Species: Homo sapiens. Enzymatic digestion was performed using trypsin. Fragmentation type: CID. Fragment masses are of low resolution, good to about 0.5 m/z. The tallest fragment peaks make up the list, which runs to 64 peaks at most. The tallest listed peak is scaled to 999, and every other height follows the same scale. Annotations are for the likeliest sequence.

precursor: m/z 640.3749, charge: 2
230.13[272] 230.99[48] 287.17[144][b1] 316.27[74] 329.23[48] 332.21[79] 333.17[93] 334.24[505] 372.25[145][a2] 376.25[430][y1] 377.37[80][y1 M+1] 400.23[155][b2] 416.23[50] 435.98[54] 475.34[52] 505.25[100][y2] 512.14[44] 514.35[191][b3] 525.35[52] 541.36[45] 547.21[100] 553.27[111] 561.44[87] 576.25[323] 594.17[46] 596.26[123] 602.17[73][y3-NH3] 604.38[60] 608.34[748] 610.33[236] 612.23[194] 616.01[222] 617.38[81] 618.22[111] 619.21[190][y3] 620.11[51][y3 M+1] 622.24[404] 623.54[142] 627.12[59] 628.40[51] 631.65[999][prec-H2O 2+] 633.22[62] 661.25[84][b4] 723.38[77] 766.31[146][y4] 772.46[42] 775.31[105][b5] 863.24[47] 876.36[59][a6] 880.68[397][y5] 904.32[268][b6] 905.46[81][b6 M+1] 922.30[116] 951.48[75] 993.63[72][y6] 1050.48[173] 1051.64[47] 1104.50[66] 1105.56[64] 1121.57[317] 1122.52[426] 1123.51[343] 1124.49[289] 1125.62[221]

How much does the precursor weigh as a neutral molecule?
Taking the proton mass 1.00728 off the m/z and then multiplying by 2 gives 1278.735 Da.

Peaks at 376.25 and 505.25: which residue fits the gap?
The distance between the peaks is 129.00, which fits the residue mass of glutamate (E), 129.04.

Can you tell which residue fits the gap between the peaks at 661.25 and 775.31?
The gap amounts to 114.06; the matching residue is asparagine (N) at residue mass 114.04.

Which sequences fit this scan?
[TMT6plex]-GINFNEK[TMT6plex] (0.99)

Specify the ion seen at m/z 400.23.
Ion: b2. m/z: 400.23. Corresponds to the first 2 residues (GI), charge 1+.